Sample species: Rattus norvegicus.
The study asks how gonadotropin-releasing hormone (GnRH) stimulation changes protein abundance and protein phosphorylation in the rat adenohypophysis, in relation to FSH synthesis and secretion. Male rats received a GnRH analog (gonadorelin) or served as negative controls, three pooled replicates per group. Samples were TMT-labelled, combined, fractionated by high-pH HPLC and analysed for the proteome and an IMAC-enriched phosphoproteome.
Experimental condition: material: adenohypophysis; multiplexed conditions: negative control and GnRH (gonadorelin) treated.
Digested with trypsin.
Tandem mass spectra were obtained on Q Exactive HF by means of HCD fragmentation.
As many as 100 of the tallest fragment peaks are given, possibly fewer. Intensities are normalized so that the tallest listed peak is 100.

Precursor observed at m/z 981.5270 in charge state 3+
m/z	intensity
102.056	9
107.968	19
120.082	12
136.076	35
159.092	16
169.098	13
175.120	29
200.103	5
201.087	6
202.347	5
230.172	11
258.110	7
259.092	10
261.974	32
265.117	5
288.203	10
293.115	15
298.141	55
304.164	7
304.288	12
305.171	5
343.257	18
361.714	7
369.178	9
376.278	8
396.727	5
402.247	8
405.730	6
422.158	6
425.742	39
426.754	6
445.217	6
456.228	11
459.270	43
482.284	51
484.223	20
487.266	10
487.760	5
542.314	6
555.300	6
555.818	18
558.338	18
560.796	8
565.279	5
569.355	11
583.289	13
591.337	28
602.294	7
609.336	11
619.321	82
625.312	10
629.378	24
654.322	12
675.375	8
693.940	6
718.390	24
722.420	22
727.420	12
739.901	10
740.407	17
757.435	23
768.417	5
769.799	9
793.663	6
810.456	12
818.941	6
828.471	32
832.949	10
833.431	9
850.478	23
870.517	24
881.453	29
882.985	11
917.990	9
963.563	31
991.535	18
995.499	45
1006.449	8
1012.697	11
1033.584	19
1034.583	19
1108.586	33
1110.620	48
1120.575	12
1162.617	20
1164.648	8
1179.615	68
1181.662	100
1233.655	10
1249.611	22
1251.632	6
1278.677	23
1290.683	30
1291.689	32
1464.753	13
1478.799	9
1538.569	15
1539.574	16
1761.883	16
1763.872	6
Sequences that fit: {"[TMT6plex]-HNQIQLFAPAEWVALNYVPFAER": "firm, 99%"}
Modifications: a TMT 6/10/11-plex tag on the N-terminus | Formula: C136[13C]4H205N34[15N]O35 | Calculated mass: 2941.5442 Da | Precursor mass error: +5.1 ppm | Share of listed intensity explained: 60% | Backbone bonds with an ion: 17 of 22 | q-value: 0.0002 | From protein: Protein MON2 homolog (Mon2, D3ZCG3) | Position in protein: 1388-1410 | Taxon: Rattus norvegicus | Neutral mass: 2941.559 Da
Explained peaks: b8 1181.662 | y5 619.321 | y10 1179.615 | internal-PAE 298.141 | b6++ 482.284 | b7 1110.620 | y8 995.499 | b5++ 425.742 | Y immonium 136.076 | y9 1108.586 | b6 963.563 | y7 881.453 | y1 175.120 | b8++ 591.337 | y6 718.390 | y11 1278.677 | b5 850.478 | b4 722.420 | b18++ 1162.617 | internal-PAEW 484.223 | b7++ 555.818 | b11++ isotope 740.407 | y15 1761.883 | W immonium 159.092 | internal-AP 169.098 | internal-PAEWV 583.289 | y12 1464.753 | internal-PAEWVA 654.322 | F immonium 120.082 | intact tag 230.172 | b3 609.336 | b11++ 739.901 | b12++ 832.949 | b5-NH3 833.431 | E immonium 102.056 | b14++ 917.990 | b11 1478.799 | internal-APAE 369.178 | b10++ 675.375 | b8-NH3 1164.648 | b4++ 361.714 | y5-NH3 602.294 | y2 304.164 | internal-AE 201.087 | b3++ 305.171